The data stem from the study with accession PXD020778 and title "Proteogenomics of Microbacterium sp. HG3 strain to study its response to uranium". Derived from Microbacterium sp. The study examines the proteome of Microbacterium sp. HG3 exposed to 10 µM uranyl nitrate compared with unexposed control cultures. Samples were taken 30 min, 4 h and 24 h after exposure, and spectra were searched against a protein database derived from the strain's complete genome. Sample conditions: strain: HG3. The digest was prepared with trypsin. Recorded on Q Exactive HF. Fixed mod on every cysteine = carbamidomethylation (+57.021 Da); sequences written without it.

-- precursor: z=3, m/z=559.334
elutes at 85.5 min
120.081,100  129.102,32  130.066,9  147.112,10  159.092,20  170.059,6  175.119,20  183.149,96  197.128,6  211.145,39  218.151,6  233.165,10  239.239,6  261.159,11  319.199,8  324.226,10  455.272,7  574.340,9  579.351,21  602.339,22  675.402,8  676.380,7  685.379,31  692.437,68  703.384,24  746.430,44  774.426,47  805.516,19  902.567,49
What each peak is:
147.112,y1 +K
218.151,y2 +A
319.199,y3 +T
579.351,y5 +FL
692.437,y6 +L
805.516,y7 +I
902.567,y8 +P
675.402,y13^2
455.272,b5
602.339,b6 +F
703.384,b7 +T
774.426,b8 +A
129.102,y1-18
685.379,b7-18
746.430,a8
183.149,int PI-28
211.145,int PI
233.165,int LF-28
261.159,int LF
324.226,int PIL
120.081,immonium F
Top candidate: LRGAGFTAPILFLTAK (secure, 99%)
Chemical formula: C80H130N20O19
Explained intensity: 89%
Backbone bonds with an ion: 11 of 15
Order taken from the database: L1-G3, A4-G5, F12-L13